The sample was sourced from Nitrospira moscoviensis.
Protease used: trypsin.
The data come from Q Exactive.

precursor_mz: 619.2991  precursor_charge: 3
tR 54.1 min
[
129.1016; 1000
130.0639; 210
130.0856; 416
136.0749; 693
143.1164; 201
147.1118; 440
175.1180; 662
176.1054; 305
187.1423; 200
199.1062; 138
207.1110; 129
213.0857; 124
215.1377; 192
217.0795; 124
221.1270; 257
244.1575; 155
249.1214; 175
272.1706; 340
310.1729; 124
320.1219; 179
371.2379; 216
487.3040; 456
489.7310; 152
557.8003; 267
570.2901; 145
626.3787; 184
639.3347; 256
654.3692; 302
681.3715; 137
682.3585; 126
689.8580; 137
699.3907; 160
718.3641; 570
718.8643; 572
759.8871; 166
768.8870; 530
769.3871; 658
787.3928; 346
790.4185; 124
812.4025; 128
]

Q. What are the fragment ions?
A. imm(Y) at 136.0749 | y1 at 175.1180 | y7-NH3 at 769.3871 | y13++ iso1 at 718.8643 | y13++ at 718.3641 | y14++ at 768.8870 | y4 at 487.3040 | y10++ at 557.8003 | FT-CO internal at 221.1270 | y11++ at 639.3347 | b3 at 320.1219 | FT internal at 249.1214 | y14-H2O++ at 759.8871 | y6 at 699.3907 | y4++ at 244.1575 | y12++ at 689.8580 | y6-H2O at 681.3715 | y6-NH3 at 682.3585 | PD internal at 213.0857

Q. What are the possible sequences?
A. DGFTGTYTNISPDGVRR 0.99

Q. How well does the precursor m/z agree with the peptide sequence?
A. The computed m/z is 619.3026; the error is therefore -5.7 ppm.

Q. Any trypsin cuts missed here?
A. After R16; 1 in total.